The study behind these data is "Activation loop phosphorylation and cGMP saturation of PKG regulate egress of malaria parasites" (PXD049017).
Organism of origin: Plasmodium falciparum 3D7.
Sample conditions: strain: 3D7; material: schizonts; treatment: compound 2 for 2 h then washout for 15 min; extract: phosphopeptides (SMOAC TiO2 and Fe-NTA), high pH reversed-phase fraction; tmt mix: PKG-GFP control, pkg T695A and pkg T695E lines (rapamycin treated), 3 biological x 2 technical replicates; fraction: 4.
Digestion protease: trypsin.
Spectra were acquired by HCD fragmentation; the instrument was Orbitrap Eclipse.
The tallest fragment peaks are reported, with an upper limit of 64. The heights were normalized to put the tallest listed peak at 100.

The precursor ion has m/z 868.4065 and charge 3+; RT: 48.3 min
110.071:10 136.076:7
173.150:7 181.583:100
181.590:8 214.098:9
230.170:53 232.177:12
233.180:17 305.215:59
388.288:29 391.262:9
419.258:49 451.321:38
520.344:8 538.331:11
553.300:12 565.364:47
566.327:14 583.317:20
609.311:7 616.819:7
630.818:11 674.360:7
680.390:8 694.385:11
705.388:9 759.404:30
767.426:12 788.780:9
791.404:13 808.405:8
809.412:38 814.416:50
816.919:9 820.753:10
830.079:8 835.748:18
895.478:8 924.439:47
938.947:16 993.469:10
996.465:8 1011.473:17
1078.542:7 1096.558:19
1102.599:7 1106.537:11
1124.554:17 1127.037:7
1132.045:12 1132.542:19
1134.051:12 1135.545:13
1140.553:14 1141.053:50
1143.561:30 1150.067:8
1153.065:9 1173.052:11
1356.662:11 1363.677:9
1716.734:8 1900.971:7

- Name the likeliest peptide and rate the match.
  1. (+304.21)-NFQDDSIM(+15.99)S(+79.97)NRQSDNK(+304.21): very high

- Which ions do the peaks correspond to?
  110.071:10 [n/a] 136.076:7 [n/a]
173.150:7 [n/a] 181.583:100 [n/a]
181.590:8 [n/a] 214.098:9 [n/a]
230.170:53 [n/a] 232.177:12 [n/a]
233.180:17 [n/a] 305.215:59 [tag ion]
388.288:29 [n/a] 391.262:9 [a1]
419.258:49 [b1] 451.321:38 [y1]
520.344:8 [n/a] 538.331:11 [a2]
553.300:12 [n/a] 565.364:47 [y2]
566.327:14 [b2] 583.317:20 [y7++]
609.311:7 [n/a] 616.819:7 [n/a]
630.818:11 [n/a] 674.360:7 [n/a]
680.390:8 [y3] 694.385:11 [b3]
705.388:9 [n/a] 759.404:30 [n/a]
767.426:12 [y4] 788.780:9 [n/a]
791.404:13 [b4-H2O] 808.405:8 [n/a]
809.412:38 [b4] 814.416:50 [n/a]
816.919:9 [n/a] 820.753:10 [n/a]
830.079:8 [n/a] 835.748:18 [prec-H3PO4+++]
895.478:8 [y5] 924.439:47 [b5]
938.947:16 [n/a] 993.469:10 [b6-H2O]
996.465:8 [n/a] 1011.473:17 [b6]
1078.542:7 [n/a] 1096.558:19 [a7]
1102.599:7 [n/a] 1106.537:11 [b7-H2O]
1124.554:17 [b7] 1127.037:7 [n/a]
1132.045:12 [n/a] 1132.542:19 [n/a]
1134.051:12 [n/a] 1135.545:13 [n/a]
1140.553:14 [n/a] 1141.053:50 [n/a]
1143.561:30 [n/a] 1150.067:8 [n/a]
1153.065:9 [n/a] 1173.052:11 [n/a]
1356.662:11 [n/a] 1363.677:9 [n/a]
1716.734:8 [n/a] 1900.971:7 [n/a]

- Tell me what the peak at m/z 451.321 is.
  The ion y1 gives the peak at m/z 451.321; it corresponds to the last residue (K), charge 1+.

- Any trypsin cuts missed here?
  The number of missed sites is 1: after R11.

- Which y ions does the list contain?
  y1, y2, y3, y4, y5 and y7.

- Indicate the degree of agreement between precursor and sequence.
  The m/z should be 868.4066 in theory, so the error is -0.1 ppm.